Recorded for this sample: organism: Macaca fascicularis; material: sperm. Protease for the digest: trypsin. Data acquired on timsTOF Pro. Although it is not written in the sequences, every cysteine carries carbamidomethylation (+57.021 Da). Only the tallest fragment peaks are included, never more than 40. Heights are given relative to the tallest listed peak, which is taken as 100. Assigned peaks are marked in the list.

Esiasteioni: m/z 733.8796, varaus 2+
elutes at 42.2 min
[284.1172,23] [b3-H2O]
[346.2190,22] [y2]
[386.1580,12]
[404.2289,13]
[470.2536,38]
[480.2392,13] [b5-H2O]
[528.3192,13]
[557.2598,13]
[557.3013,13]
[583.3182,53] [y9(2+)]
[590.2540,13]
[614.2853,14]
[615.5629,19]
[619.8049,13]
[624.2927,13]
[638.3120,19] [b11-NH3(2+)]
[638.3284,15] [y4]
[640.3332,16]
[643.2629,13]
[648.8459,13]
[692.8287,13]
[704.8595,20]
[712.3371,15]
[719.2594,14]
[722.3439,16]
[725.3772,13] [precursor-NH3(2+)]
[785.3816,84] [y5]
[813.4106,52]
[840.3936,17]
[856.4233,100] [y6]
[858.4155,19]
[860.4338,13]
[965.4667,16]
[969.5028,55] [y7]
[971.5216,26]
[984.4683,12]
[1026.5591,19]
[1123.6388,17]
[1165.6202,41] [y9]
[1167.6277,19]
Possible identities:
* ATEPVIAFYEK[Carbamyl]R (prob. 90%)
Modified residues: carbamylation on K11 | Elemental formula: C67H103N17O20 | Monoisotopic mass: 1465.7565 Da | Precursor error: -8.1 ppm | Share of listed intensity explained: 46% | Cleavages seen: 6 of 11 | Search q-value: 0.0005 | Precursor neutral mass: 1465.745 Da